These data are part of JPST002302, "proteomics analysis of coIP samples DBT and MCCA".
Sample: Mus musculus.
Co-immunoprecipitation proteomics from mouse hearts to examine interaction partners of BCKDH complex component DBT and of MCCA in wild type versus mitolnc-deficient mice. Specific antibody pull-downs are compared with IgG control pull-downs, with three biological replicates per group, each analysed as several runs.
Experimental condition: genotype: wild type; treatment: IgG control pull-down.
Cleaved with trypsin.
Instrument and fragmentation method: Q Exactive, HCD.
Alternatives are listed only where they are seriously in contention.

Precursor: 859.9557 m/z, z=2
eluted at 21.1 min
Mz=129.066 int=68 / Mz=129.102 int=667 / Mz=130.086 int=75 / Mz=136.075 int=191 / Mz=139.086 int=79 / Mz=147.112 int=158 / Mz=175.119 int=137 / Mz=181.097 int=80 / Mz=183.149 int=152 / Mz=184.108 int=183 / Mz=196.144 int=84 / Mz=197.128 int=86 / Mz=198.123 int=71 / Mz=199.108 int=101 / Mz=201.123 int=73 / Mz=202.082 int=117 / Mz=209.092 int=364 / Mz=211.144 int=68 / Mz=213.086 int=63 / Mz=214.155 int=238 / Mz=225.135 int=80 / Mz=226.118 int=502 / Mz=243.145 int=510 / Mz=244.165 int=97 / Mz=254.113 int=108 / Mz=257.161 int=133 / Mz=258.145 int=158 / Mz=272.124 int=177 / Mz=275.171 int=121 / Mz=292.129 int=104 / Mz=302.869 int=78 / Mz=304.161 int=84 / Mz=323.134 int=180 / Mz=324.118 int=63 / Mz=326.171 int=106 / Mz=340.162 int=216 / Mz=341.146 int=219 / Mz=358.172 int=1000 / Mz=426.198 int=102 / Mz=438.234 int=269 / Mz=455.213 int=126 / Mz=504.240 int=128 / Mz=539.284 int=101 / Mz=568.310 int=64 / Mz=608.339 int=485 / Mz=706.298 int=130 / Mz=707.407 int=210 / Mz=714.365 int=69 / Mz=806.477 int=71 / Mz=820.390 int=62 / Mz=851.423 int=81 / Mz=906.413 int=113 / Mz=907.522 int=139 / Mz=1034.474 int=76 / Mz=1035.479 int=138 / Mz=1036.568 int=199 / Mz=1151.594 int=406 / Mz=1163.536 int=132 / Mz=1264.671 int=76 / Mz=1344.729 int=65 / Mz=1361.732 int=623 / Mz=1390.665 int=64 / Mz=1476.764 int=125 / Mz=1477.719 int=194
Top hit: NKDPLN[Deamidated]ETVVGLYQK
Confidence in the match: confident, 99%
PTMs: deamidation on N6 | Formula: C76H123N19O26 | Calculated monoisotopic mass: 1717.8887 Da | Error: +4.8 ppm | Backbone bonds with an ion: 12 of 14 | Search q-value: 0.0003
Labelled peaks:
m/z 129.102: y1-H2O
m/z 130.086: y1-NH3
m/z 136.075: imm Y
m/z 147.112: y1
m/z 183.149: int PL-CO
m/z 201.123: int TV
m/z 211.144: int PL
m/z 213.086: int DP
m/z 225.135: b2-H2O
m/z 226.118: b2-NH3
m/z 243.145: b2
m/z 257.161: y2-H2O
m/z 258.145: y2-NH3
m/z 275.171: y2
m/z 292.129: int YQ
m/z 326.171: int DPL
m/z 340.162: b3-H2O
m/z 341.146: b3-NH3
m/z 358.172: b3
m/z 438.234: y3
m/z 455.213: int PLN[Deamidated]E
m/z 568.310: b5
m/z 608.339: y5
m/z 707.407: y6
m/z 806.477: y7
m/z 907.522: y8
m/z 1036.568: y9
m/z 1151.594: y10
m/z 1264.671: y11
m/z 1361.732: y12
m/z 1476.764: y13